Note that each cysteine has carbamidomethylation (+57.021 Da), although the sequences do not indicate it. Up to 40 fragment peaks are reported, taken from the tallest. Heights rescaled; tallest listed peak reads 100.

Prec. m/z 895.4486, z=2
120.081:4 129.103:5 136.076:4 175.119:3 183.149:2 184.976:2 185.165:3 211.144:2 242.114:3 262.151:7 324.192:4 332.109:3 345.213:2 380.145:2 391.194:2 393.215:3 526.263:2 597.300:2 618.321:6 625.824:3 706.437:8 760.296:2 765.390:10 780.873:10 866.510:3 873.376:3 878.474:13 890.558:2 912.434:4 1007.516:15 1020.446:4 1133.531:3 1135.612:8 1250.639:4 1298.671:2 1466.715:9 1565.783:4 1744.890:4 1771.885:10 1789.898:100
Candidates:
  (pyro)-QIVSEDKELFNLESR	secure, 99%
Modifications: cyclisation to pyroglutamate on the N-terminus; Formula: C78H124N20O28; Calculated mass: 1788.8894 Da; Precursor error: -3.8 ppm; Matched intensity: 72%; Backbone bonds with an ion: 11 of 14; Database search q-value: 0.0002; Protein match: Protein Mis18-alpha (MIS18A, Q9NYP9); Position in protein: 184-198; Measured neutral mass: 1788.883 Da; Residues whose order the peaks leave open: Q1-I2, S4-E5, N11-L12
Identified fragments: 1789.898 is p, 1007.516 is y8, 878.474 is y7, 765.390 is y6, 1466.715 is y12, 1135.612 is y9, 262.151 is y2, 618.321 is y5, 1250.639 is y10, 120.081 is immonium F, 1565.783 is y13, 912.434 is b8, 324.192 is b3, 175.119 is y1, 625.824 is y10++, 332.109 is int. SED, 393.215 is b4-H2O, 391.194 is y3

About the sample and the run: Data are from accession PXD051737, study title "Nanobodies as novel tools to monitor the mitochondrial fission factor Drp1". Organism of origin: Homo sapiens. The sample: strain: HEK293; material: cell lysate pull-down (bound fraction); extract: nanotrap immunoprecipitation. The proteins were cleaved with trypsin. For these measurements the instrument was Q Exactive HF. The peak lists were processed by MaxQuant, which moves fragments of known charge to their 1+ m/z.